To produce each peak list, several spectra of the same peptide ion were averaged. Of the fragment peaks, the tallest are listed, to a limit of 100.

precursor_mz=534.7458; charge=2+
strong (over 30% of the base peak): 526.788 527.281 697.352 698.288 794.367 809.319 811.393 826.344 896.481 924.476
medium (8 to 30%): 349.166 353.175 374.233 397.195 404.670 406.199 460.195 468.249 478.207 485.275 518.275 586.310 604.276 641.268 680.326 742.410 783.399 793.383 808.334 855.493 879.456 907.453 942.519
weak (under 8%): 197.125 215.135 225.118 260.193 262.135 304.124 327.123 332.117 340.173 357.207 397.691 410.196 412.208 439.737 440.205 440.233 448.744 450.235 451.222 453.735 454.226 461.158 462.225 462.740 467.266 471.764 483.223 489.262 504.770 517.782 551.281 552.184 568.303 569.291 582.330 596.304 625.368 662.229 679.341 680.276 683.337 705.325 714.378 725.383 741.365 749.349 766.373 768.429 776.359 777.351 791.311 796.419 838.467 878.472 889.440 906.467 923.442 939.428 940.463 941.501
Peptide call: ELQGYESDK [0.99]
Calculated monoisotopic mass: 1067.4771 Da
Fragment assignments: y6 = 698.288 | y7-NH3 = 809.319 | y7 = 826.344 | y4 = 478.207 | y3 = 349.166 | y5 = 641.268 | y4-H2O = 460.195 | y7-H2O^2 = 404.670 | y7-H2O = 808.334 | b3-H2O = 353.175 | a2 = 215.135 | y6-H2O = 680.276 | b4-H2O = 410.196 | y8 = 939.428 | int(LQGY) = 462.225 | b2-H2O = 225.118 | y2 = 262.135

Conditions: Sample from Zea mays. Fragment ions were generated by CID.